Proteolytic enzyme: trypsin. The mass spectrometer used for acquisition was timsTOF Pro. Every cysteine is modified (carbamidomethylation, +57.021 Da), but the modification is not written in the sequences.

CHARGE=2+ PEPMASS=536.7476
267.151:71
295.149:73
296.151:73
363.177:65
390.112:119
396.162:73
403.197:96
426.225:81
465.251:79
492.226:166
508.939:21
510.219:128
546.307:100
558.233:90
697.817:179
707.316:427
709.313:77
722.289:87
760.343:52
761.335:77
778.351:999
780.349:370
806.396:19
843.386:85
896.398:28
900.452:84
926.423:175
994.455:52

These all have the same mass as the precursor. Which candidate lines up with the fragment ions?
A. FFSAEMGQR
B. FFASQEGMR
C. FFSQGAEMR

B, peptide FFASQEGMR. Matching b and y ions: 2 for A, 5 for B and 2 for C.

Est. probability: 99%
Peaks accounted for:
- a2, 267.15
- b2, 295.15
- y3, 363.18
- y4, 492.23
- y6, 707.32
- y7-H2O, 760.34
- y7-NH3, 761.34
- y7, 778.35